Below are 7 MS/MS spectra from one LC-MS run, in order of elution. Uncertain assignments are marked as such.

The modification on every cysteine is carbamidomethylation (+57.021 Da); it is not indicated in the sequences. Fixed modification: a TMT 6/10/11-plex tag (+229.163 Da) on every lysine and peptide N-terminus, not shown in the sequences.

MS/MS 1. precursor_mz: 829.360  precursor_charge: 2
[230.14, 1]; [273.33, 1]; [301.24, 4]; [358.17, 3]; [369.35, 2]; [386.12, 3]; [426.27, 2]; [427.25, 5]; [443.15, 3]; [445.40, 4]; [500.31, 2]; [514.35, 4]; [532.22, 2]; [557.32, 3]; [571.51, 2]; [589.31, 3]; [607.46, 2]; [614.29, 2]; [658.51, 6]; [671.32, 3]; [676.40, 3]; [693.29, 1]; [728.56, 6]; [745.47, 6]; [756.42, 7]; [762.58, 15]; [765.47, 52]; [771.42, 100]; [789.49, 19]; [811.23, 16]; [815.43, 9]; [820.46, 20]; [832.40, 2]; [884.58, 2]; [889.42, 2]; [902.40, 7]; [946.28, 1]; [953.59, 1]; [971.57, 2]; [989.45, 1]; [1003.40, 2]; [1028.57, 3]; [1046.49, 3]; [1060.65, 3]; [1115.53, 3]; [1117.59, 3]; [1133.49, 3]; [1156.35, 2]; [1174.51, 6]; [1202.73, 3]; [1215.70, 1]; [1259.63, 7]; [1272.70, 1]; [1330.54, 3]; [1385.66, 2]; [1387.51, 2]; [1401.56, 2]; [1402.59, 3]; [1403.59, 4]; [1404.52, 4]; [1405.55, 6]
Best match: AGS[+79.9663]SGSSSGGGGGGPGGR, 60% / AGSS[+79.9663]GSSSGGGGGGPGGR, 25% / AGSSGS[+79.9663]SSGGGGGGPGGR, 15%
Protein match: Protein PRRC2A (PRRC2A, P48634); Position in protein: 1405-1422
Fragment annotation (top candidate): b1 = 301.24 | b2 = 358.17 | y4 = 386.12 | b3-H3PO4 = 427.25 | y6 = 500.31 | b4-H3PO4 = 514.35 | y7 = 557.32 | y8 = 614.29 | b6-H3PO4 = 658.51 | y9 = 671.32 | b7-H3PO4 = 745.47 | b6 = 756.42 | y11 = 815.43 | precursor-H2O++ = 820.46 | b8-H3PO4 = 832.40 | b9-H3PO4 = 889.42 | b11-H3PO4 = 1003.40 | y14-H2O = 1028.57 | y14 = 1046.49 | b12-H3PO4 = 1060.65 | y15-H2O = 1115.53 | b13-H3PO4 = 1117.59 | y15 = 1133.49 | b14-H3PO4 = 1174.51 | y17-H3PO4 = 1259.63 | b17-H3PO4 = 1385.66

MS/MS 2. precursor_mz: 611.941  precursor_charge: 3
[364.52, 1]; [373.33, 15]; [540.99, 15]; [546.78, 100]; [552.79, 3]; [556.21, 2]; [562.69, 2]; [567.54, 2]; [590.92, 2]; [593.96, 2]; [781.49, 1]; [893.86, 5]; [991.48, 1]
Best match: AS[+79.9663]VSGPNS[+79.9663]PSETRR, 55% / ASVS[+79.9663]GPNS[+79.9663]PSETRR, 30% / something else, 15%
Protein match: E3 ubiquitin-protein ligase Midline-1 (MID1, O15344); Position in protein: 89-102
Fragment annotation (top candidate): y6++ = 373.33 | y10++ = 590.92 | b9++ = 593.96 | b13-H3PO4++ = 781.49 | b8-H3PO4 = 991.48

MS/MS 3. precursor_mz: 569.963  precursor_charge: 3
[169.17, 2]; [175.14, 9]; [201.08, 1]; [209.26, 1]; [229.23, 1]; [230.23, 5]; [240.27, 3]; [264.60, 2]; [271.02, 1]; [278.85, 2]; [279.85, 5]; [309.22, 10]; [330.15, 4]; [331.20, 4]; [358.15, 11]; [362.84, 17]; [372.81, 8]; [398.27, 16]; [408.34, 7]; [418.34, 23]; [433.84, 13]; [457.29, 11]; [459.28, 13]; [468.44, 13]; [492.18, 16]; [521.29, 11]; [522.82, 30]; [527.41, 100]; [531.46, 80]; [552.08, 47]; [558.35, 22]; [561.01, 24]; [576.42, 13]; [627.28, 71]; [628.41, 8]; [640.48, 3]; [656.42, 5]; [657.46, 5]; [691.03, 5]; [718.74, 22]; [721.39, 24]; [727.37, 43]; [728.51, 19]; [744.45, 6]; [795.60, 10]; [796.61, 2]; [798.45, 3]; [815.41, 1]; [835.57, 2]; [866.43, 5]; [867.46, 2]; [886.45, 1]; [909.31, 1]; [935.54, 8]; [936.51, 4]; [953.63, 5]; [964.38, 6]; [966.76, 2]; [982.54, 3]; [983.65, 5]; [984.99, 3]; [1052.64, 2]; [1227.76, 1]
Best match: QTPAPAASVTGS[+79.9663]RR, 80% / QTPAPAASVT[+79.9663]GSRR, 15%
Protein match: Proliferation marker protein Ki-67 (MKI67, P46013); Position in protein: 2772-2785
Fragment annotation (top candidate): y1 = 175.14 | y5-H3PO4++ = 279.85 | a1 = 330.15 | b1 = 358.15 | b5++ = 362.84 | y7-H3PO4++ = 372.81 | b6++ = 398.27 | y8-H3PO4++ = 408.34 | b7++ = 433.84 | y4-H3PO4 or y8++ = 457.29 | b2 = 459.28 | b8-H2O++ = 468.44 | y5-H3PO4 = 558.35 | y12-H3PO4++ = 576.42 | b4 = 627.28 | b4 iso1 = 628.41 | b12-H3PO4++ = 640.48 | y5 = 656.42 | b13-H3PO4++ = 718.74 | y7-H3PO4 = 744.45 | b6 = 795.60 | b6 iso1 = 796.61 | y8-H3PO4 = 815.41 | b7 = 866.43 | b7 iso1 = 867.46 | y9-H3PO4 = 886.45 | b8-H2O = 935.54 | b8 = 953.63 | y10-H3PO4 = 983.65 | b9 = 1052.64

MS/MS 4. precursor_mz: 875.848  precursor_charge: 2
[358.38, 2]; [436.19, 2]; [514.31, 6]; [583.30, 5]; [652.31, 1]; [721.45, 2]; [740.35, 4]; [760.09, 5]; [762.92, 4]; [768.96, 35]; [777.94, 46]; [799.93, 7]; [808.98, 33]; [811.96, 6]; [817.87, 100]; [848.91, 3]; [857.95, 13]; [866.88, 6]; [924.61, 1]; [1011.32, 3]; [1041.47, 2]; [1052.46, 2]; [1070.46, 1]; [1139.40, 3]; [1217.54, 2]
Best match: QSS[+79.9663]GASSSS[+79.9663]FSSSR, 35% / QS[+79.9663]SGASSSS[+79.9663]FSSSR, 25% / QSS[+79.9663]GASS[+79.9663]SSFSSSR, 5% / QSS[+79.9663]GASSS[+79.9663]SFSSSR, 5% / something else, 30%
Fragment annotation (top candidate): y4 = 436.19 | b3-H3PO4 = 514.31 | y5 = 583.30 | b5 = 740.35 | precursor-H2O++ = 866.88 | y9 = 1011.32 | y11-H3PO4 = 1041.47 | b9-H3PO4 = 1070.46 | y11 = 1139.40 | b10-H3PO4 = 1217.54

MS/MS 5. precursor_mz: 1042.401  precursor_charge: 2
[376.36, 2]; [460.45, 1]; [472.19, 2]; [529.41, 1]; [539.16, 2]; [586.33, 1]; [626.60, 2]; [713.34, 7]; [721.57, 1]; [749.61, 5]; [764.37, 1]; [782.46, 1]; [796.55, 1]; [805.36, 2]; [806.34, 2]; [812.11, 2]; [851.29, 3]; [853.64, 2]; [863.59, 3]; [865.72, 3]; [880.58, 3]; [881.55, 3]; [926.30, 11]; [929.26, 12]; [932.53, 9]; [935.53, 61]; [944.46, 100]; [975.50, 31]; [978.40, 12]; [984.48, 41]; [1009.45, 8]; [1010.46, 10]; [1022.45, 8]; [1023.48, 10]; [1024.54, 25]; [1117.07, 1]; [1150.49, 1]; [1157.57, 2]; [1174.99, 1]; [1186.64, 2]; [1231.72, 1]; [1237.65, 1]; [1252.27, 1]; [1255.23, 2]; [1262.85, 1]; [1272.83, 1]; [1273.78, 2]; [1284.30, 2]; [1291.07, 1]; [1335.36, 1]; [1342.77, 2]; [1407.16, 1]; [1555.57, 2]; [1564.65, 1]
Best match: NQGGYGGS[+79.9663]SS[+79.9663]SSSYGSGR, 35% / NQGGYGGS[+79.9663]SSS[+79.9663]SSYGSGR, 20% / NQGGYGGS[+79.9663]S[+79.9663]SSSSYGSGR, 15% / NQGGYGGSS[+79.9663]S[+79.9663]SSSYGSGR, 10% / something else, 20%
Fragment annotation (top candidate): b2 = 472.19 | y5 = 539.16 | y6 = 626.60 | y7 = 713.34 | b5 = 749.61 | b7 = 863.59 | b8-H3PO4 = 932.53 | b10-H3PO4 = 1186.64 | y13-H3PO4 = 1237.65

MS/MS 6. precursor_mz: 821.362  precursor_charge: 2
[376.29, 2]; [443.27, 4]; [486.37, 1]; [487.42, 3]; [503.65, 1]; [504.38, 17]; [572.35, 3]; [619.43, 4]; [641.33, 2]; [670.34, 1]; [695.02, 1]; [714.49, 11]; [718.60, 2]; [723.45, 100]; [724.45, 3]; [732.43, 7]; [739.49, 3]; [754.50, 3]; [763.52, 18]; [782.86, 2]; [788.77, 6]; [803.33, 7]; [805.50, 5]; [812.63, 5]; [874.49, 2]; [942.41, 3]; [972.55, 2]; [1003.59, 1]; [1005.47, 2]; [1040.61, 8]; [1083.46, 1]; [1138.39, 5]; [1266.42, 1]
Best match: S[+79.9663]GSES[+79.9663]SVDQK, 55% / SGS[+79.9663]ES[+79.9663]SVDQK, 45%
Protein match: Serine/arginine repetitive matrix protein 2 (SRRM2, Q9UQ35); Position in protein: 1517-1526
Fragment annotation (top candidate): y1 = 376.29 | b3-H3PO4 = 443.27 | y2-H2O = 486.37 | y2-NH3 = 487.42 | y2 = 504.38 | b4-H3PO4 = 572.35 | y3 = 619.43 | b4 = 670.34 | b5-H3PO4 = 739.49 | y5 = 805.50 | precursor-H2O++ = 812.63 | y6-H3PO4 = 874.49 | y7-H3PO4 = 1003.59 | b7-H2O = 1005.47 | b8-H3PO4 = 1040.61 | b8 = 1138.39 | b9 = 1266.42

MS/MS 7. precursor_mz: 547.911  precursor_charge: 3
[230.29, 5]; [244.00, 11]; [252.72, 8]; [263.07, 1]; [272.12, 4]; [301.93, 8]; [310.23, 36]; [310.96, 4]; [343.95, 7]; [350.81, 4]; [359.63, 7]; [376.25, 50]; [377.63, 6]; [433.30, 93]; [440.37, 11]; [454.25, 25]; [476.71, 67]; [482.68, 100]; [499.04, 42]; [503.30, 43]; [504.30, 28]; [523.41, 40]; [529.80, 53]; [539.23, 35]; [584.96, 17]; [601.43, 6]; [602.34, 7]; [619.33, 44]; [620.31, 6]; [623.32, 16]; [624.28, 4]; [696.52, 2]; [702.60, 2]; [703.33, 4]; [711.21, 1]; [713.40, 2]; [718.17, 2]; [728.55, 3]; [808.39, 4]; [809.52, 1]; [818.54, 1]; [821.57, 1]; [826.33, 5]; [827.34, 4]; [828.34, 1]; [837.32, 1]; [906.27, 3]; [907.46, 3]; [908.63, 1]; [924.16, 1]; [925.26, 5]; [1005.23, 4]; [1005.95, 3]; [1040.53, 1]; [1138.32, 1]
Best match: S[+79.9663]GS[+79.9663]ESSVDQK, 70% / S[+79.9663]GSES[+79.9663]SVDQK, 20% / SGS[+79.9663]ES[+79.9663]SVDQK, 10%
Protein match: Serine/arginine repetitive matrix protein 2 (SRRM2, Q9UQ35); Position in protein: 1517-1526
Fragment annotation (top candidate): y2++ = 252.72 | y3++ = 310.23 | y4++ = 359.63 | y1 = 376.25 | b2 = 454.25 | b7-H2O++ = 503.30 | b9-H3PO4++ = 584.96 | y3-H2O = 601.43 | y3-NH3 = 602.34 | y3 = 619.33 | y3 iso1 = 620.31 | y9++ = 623.32 | b6-H3PO4 = 826.33 | b5 = 837.32 | b6-H2O = 906.27 | b7-H3PO4 = 925.26 | b7-H2O = 1005.23 | b8-H3PO4 = 1040.53 | b8 = 1138.32

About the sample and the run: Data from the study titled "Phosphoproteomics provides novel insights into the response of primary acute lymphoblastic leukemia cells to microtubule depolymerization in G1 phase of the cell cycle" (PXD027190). The sample was obtained from Homo sapiens. The study asks which protein expression and phosphorylation changes follow microtubule depolymerization by vincristine in G1-phase primary acute lymphoblastic leukemia cells. Elutriated G1 cells were treated with vehicle or vincristine for 12 h, with or without palbociclib pretreatment to block death induction, in biological triplicate and measured by TMT-multiplexed phosphoproteomics and total proteomics. Recorded for this sample: strain: ALL-5 primary acute lymphoblastic leukemia cells; material: cells (G1 phase, elutriated); health: acute lymphoblastic leukemia; medium: Iscove's Modified Dulbecco's Medium with supplements; extract: phosphopeptide enriched (TiO2 and Fe-NTA). Protease for the digest: trypsin. Instrument for these spectra: Orbitrap Fusion Lumos. Low-resolution MS/MS; allow 0.5 m/z on fragment masses.